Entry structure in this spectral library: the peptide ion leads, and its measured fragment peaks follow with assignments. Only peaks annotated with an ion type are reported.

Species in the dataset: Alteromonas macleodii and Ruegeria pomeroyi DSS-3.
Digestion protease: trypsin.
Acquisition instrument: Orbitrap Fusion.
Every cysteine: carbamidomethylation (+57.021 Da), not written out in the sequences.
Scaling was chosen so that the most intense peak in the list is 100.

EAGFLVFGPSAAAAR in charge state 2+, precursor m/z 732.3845
173.09: 6.0 (a2)
175.12: 21.1 (y1)
183.08: 8.4 (b2-H2O)
201.09: 4.3 (b2)
240.10: 4.0 (b3-H2O)
258.11: 13.9 (b3)
276.13: 7.8 (internal AGF)
318.18: 11.7 (internal GFL)
342.18: 26.9 (y8-NH3++)
377.18: 12.1 (a4)
387.17: 21.9 (b4-H2O)
389.22: 5.8 (internal AGFL)
405.17: 10.9 (b4)
490.27: 7.4 (a5)
500.25: 9.6 (b5-H2O)
518.26: 8.6 (b5)
643.35: 21.6 (y7)
700.37: 56.7 (y8)
723.38: 4.3 (prec-H2O++)
847.44: 100.0 (y9)
946.51: 50.7 (y10)
1059.59: 29.3 (y11)
1263.69: 3.8 (y13)
Posterior probability: 0.99

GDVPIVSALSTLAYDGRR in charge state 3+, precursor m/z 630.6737
157.13: 1.9 (internal AL-CO)
159.08: 1.7 (internal SA)
169.10: 5.3 (internal VS-H2O)
173.06: 6.8 (b2)
173.13: 2.4 (internal LS-CO)
175.12: 24.4 (y1)
183.11: 4.2 (internal LS-H2O)
183.15: 76.3 (internal PI-CO)
185.13: 2.2 (internal AL)
185.16: 6.7 (internal IV-CO)
187.11: 2.2 (internal VS)
187.14: 1.7 (internal TL-CO)
194.62: 1.9 (y3++)
197.13: 4.0 (internal VP)
201.12: 48.5 (internal LS)
211.14: 46.7 (internal PI)
213.16: 2.9 (internal IV)
215.14: 1.8 (internal TL)
240.13: 7.1 (internal VSA-H2O)
244.13: 5.1 (a3)
258.14: 2.7 (internal VSA)
272.12: 6.8 (b3)
310.21: 11.8 (internal VPI)
371.22: 4.9 (y3-NH3)
388.24: 21.5 (y3)
519.77: 5.7 (y9++)
540.30: 7.5 (y15+++)
540.64: 10.3 (y15+++ isotope)
576.31: 8.8 (y10++)
611.83: 7.6 (y11++)
646.34: 1.9 (y12-H2O++)
655.35: 55.8 (y12++)
695.88: 5.7 (y13-H2O++)
704.88: 100.0 (y13++)
719.36: 2.2 (y6-H2O)
720.35: 6.8 (y6-NH3)
761.42: 37.1 (y14++)
800.94: 4.2 (y15-H2O++)
801.44: 6.4 (y15-NH3++)
809.95: 77.9 (y15++)
859.48: 1.8 (y16++)
933.48: 2.0 (y8-H2O)
934.48: 2.4 (y8-NH3)
1020.52: 7.4 (y9-H2O)
Posterior probability: 0.99

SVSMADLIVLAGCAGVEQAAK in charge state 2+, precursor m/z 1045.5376
159.11: 11.2 (a2)
187.11: 10.2 (b2)
191.09: 5.6 (internal SM-CO)
218.15: 9.7 (y2)
219.08: 15.0 (internal SM)
227.18: 5.4 (internal LI)
229.12: 4.3 (internal DL)
256.13: 12.0 (b3-H2O)
258.11: 4.6 (internal EQ)
274.14: 12.8 (b3)
289.19: 13.3 (y3)
290.12: 5.9 (internal SMA)
300.16: 6.2 (internal ADL)
318.11: 11.5 (internal MAD)
342.20: 8.2 (internal DLI)
399.23: 5.8 (y4-H2O)
400.22: 10.9 (y4-NH3)
405.14: 24.0 (internal SMAD)
413.24: 5.8 (internal ADLI)
417.24: 21.2 (y4)
431.20: 5.1 (internal MADL)
458.20: 15.2 (b5-H2O)
476.22: 6.2 (b5)
528.28: 6.9 (y5-H2O)
546.29: 31.1 (y5)
573.23: 35.4 (b6-H2O)
591.24: 12.7 (b6)
645.36: 5.6 (y6)
676.34: 4.1 (a7)
686.32: 33.5 (b7-H2O)
702.38: 27.2 (y7)
704.33: 16.0 (b7)
799.41: 18.8 (b8-H2O)
817.41: 11.0 (b8)
933.44: 16.3 (y9)
990.47: 100.0 (y10)
1061.50: 74.3 (y11)
1174.59: 58.7 (y12)
1273.66: 73.1 (y13)
1386.74: 26.2 (y14)
1499.83: 5.2 (y15)
1614.85: 8.2 (y16)
Posterior probability: 0.99

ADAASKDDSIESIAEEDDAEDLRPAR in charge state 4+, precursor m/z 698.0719
157.13: 2.4 (internal IA-CO)
159.08: 7.4 (a2)
173.09: 7.4 (internal AE-CO)
173.13: 14.6 (internal SI-CO)
175.12: 12.0 (y1)
185.13: 2.1 (internal IA)
187.07: 14.9 (b2)
199.07: 5.7 (internal ES-H2O)
201.09: 11.0 (internal AE)
201.12: 7.5 (internal SI)
216.13: 3.1 (internal SK)
217.08: 2.9 (internal ES)
230.11: 2.7 (a3)
231.06: 2.1 (internal DD)
258.11: 15.6 (b3)
306.70: 38.8 (y5++)
326.18: 3.5 (y3-NH3)
329.14: 4.9 (b4)
343.21: 19.7 (y3)
364.21: 5.5 (y6++)
398.17: 2.1 (b5-H2O)
416.18: 3.1 (b5)
464.25: 34.9 (y8++)
482.28: 3.8 (y4-NH3)
521.77: 25.2 (y9++)
552.24: 3.6 (b11++)
579.28: 17.0 (y10++)
586.76: 5.0 (b12-H2O++)
587.26: 5.3 (b12-H2O++ isotope)
595.37: 4.2 (y5-NH3)
595.76: 4.0 (b12++)
612.39: 24.6 (y5)
634.80: 5.3 (y11-H2O++)
643.80: 29.3 (y11++)
659.30: 2.4 (b7)
708.32: 49.6 (y12++)
727.42: 2.1 (y6)
734.84: 3.1 (y13-H2O++)
735.33: 3.8 (y13-NH3++)
743.84: 100.0 (y13++)
774.33: 4.3 (b8)
800.38: 12.5 (y14++)
834.90: 2.6 (y15-H2O++)
835.40: 3.2 (y15-H2O++ isotope)
839.44: 2.9 (y7-NH3)
843.35: 10.7 (b9-H2O)
843.90: 21.3 (y15++)
844.39: 24.5 (y15++ isotope)
861.36: 22.2 (b9)
899.41: 3.9 (y16-H2O++)
908.42: 9.4 (y16++)
927.49: 2.0 (y8)
956.43: 4.6 (b10-H2O)
974.44: 10.0 (b10)
1025.50: 2.4 (y9-NH3)
1103.49: 3.8 (b11)
1140.53: 2.1 (y10-NH3)
1172.50: 15.9 (b12-H2O)
1190.51: 7.4 (b12)
Posterior probability: 0.99

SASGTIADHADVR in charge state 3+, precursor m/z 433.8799
158.09: 6.3 (y1-NH3)
159.08: 35.2 (b2)
175.12: 29.1 (y1)
181.11: 18.4 (internal HA-CO)
187.07: 1.1 (internal AD)
187.14: 9.1 (internal TI-CO)
197.13: 3.2 (internal TI-H2O)
209.10: 31.8 (internal HA)
215.14: 5.2 (internal TI)
218.11: 2.5 (a3)
228.10: 11.5 (b3-H2O)
246.11: 17.9 (b3)
253.09: 2.0 (internal DH)
257.16: 4.1 (y2-NH3)
274.19: 100.0 (y2)
317.15: 1.1 (internal ASGT)
324.13: 9.9 (internal ADH)
356.67: 4.2 (y6++)
389.21: 4.8 (y3)
392.19: 12.3 (y7++)
439.16: 4.2 (internal DHAD)
448.73: 7.6 (y8++)
460.25: 8.2 (y4)
499.25: 5.1 (y9++)
518.77: 2.8 (y10-H2O++)
527.77: 4.2 (y10++)
571.28: 8.7 (y11++)
597.31: 28.0 (y5)
712.33: 17.2 (y6)
765.36: 1.1 (y7-H2O)
783.37: 33.7 (y7)
896.45: 8.1 (y8)
Posterior probability: 0.99